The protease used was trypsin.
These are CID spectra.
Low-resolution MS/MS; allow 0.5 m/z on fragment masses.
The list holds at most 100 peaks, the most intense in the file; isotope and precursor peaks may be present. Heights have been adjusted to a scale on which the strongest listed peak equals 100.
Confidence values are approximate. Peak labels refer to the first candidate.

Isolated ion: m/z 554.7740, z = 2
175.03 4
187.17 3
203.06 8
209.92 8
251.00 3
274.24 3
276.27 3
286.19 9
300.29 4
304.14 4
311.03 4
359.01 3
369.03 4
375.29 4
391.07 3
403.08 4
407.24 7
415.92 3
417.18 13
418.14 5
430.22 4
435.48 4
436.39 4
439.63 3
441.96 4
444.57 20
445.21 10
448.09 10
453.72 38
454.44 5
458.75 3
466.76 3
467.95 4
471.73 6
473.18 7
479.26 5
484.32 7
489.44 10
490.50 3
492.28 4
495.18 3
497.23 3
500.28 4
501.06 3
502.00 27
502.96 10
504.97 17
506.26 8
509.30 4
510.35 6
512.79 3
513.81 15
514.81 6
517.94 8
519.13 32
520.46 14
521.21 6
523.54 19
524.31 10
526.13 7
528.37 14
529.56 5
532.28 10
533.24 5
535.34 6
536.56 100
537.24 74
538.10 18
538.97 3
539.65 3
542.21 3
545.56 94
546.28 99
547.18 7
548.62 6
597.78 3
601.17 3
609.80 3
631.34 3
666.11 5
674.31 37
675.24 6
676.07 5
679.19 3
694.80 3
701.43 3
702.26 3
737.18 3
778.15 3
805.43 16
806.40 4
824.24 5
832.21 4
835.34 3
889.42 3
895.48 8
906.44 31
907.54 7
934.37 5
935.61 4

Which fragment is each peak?
274.24: y2 +VR, 375.29: y3 +T, 489.44: y4 +N, 546.28: y5 +G, 674.31: y6 +Q, 805.43: y7 +M, 906.44: y8 +T, 453.72: y8(2+), 203.06: b2 +TT, 304.14: b3 +T, 835.34: b8, 934.37: b9 +V, 528.37: y5-H2O, 889.42: y8-NH3, 286.19: b3-H2O, 417.18: b4-H2O, 407.24: a4, 545.56: prec-H2O(2+), 418.14: b4-H2O+i, 490.50: y4+i, 529.56: y5-H2O+i, 547.18: y5+i, 675.24: y6+i, 806.40: y7+i, 907.54: y8+i

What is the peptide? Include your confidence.
#1 TTTMQGNTVR (confidence 99%)